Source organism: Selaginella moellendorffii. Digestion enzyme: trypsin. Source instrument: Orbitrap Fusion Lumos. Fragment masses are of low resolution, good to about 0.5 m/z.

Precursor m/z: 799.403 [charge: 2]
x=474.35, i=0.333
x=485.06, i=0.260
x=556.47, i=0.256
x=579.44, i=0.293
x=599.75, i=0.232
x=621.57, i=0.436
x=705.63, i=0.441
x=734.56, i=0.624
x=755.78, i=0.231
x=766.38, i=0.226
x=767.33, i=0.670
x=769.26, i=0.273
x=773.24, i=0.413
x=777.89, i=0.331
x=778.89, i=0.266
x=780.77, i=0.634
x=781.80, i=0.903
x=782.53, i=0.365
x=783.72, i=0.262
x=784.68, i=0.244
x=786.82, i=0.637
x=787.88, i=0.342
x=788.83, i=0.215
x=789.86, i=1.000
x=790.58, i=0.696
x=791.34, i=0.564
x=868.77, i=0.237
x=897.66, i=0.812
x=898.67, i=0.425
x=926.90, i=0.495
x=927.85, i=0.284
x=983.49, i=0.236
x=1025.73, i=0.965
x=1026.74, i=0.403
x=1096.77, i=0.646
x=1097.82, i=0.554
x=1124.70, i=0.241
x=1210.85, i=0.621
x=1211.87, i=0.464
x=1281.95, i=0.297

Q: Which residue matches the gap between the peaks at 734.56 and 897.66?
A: The separation is 163.10, consistent with tyrosine (Y) at residue mass 163.06.

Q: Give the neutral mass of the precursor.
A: The calculation (m/z − 1.00728) × 2 returns 1596.791 Da.

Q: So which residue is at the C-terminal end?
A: Arginine, written R.

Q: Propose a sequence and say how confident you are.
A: STGAANAQYLM(+15.99)SIVR
Match probability: 99%

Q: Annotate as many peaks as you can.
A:
| m/z | ion |
|---|---|
| 1025.73 | y8 |
| 897.66 | y7 |
| 790.58 | parent-H2O++ |
| 1096.77 | y9 |
| 734.56 | y6 |
| 1210.85 | y10 |
| 1097.82 | y9 iso1 |
| 1211.87 | y10 iso1 |
| 705.63 | y13++ |
| 621.57 | y5 |
| 898.67 | y7 iso1 |
| 1026.74 | y8 iso1 |
| 474.35 | y4 |
| 1281.95 | y11 |
| 556.47 | b7-NH3 |
| 1124.70 | b11 |

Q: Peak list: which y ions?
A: y4, y5, y6, y7, y8, y9, y10, y11 and y13.

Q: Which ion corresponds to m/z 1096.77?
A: For m/z 1096.77, the assignment is y9: the last 9 residues (AQYLMSIVR), charge 1+.

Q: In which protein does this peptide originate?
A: ABC-type xenobiotic transporter (SELMODRAFT_128670, D8SZP6), residues 1469 to 1483; the same sequence is also encoded elsewhere (other genes: 1).

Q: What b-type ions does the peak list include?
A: b11.